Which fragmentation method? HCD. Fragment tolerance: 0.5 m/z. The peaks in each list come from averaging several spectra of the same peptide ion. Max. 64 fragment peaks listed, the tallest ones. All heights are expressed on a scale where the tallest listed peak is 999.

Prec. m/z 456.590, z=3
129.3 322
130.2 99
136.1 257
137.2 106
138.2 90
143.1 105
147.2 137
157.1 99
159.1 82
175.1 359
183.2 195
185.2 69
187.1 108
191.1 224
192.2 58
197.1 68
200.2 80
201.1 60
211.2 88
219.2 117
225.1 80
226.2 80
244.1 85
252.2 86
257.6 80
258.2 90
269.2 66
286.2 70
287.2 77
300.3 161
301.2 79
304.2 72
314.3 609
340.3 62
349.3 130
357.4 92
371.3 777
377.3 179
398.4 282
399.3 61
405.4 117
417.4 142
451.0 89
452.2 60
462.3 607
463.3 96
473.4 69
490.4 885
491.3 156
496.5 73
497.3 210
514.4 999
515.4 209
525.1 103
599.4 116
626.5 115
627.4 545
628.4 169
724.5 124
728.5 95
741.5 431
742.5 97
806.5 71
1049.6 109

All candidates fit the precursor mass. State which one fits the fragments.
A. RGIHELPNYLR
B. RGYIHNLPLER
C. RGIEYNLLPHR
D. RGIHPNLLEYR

B
Matched fragment ions of the b and y series: 3 for A, 12 for B, 1 for C and 3 for D.

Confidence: 0.99
Explained peaks: 175.1: y1+, 304.2: y2+, 417.4: y3+, 514.4: y4+, 741.5: y6+, 377.3: b3+, 490.4: b4+, 157.1: y1-H2O+, 286.2: y2-H2O+, 287.2: y2-NH3+, 497.3: y4-NH3+, 197.1: b2-NH3+, 473.4: b4-NH3+, 129.3: a1+, 349.3: a3+, 462.3: a4+, 314.3: y5++ or b5++, 371.3: y6++ or b6++, 627.4: y5+ or b5+, 451.0: precursor-H2O+++, 136.1: Imm-Y, 491.3: b4+ M+1, 515.4: y4+ M+1, 742.5: y6+ M+1